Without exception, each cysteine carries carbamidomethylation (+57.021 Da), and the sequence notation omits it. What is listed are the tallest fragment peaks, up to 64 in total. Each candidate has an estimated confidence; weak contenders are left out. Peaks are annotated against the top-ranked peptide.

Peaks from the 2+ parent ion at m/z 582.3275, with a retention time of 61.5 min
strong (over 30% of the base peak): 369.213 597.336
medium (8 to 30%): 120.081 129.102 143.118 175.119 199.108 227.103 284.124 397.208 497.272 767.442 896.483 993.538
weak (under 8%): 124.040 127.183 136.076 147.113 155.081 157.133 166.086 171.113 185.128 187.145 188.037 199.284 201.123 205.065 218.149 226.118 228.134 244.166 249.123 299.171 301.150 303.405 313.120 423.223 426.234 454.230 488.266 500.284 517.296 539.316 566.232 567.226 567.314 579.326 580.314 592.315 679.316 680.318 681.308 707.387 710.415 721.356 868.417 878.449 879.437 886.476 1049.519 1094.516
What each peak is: 143.118 [a2+], 171.113 [b2+], 175.119 [y1+], 199.108 [int. PE-CO], 227.103 [int. PE], 284.124 [int. PEG], 299.171 [y5++], 369.213 [a4+], 397.208 [b4+], 423.223 [int. PPLD], 426.234 [a5+], 454.230 [b5+], 488.266 [y9-H2O++], 497.272 [y9++], 500.284 [y4+], 539.316 [a6+], 567.314 [b6+], 579.326 [y5-H2O+], 580.314 [y5-NH3+], 597.336 [y5+], 710.415 [y6+], 767.442 [y7+], 896.483 [y8+], 993.538 [y9+]
Putative peptide: GLPEGIPPLDR (99%)
PTMs: none
Molecular formula: C52H86N14O16
Calculated monoisotopic mass: 1162.6346 Da
Share of listed intensity explained: 77%
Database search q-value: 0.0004
Observed mass: 1162.640 Da

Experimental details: Digest: trypsin. Tandem mass spectra were obtained by HCD.